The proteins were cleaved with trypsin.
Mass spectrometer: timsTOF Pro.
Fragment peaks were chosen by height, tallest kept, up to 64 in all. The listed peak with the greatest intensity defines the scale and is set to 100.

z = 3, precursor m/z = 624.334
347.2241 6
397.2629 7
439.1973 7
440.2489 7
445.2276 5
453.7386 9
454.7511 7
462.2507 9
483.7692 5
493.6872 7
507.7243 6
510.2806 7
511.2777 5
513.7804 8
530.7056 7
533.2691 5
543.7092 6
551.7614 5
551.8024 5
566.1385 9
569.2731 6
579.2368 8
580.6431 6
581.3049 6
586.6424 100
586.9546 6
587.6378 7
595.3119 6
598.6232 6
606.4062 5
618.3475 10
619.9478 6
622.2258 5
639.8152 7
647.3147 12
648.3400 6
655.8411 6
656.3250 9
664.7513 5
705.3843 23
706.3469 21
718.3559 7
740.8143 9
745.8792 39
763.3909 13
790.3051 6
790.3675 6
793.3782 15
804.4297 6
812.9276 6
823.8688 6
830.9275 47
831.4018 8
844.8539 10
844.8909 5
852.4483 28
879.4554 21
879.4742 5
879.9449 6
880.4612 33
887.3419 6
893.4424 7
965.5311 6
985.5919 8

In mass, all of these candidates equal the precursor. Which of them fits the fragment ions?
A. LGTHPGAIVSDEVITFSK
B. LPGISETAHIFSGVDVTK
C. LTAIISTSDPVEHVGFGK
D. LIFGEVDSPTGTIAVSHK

The answer is B, LPGISETAHIFSGVDVTK. Matching b and y ions: 1 for A, 11 for B, 1 for C and 1 for D.

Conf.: 0.99
Interpreted peaks:
439.1973 → int. ETAH
445.2276 → y(4)-NH3
453.7386 → b(9)++
510.2806 → b(10)++
551.8024 → y(10)++
586.6424 → y(17)+++
618.3475 → y(6)
655.8411 → b(13)++
705.3843 → y(7)
745.8792 → y(14)++
830.9275 → y(16)++
852.4483 → y(8)
879.4554 → y(17)++
965.5311 → y(9)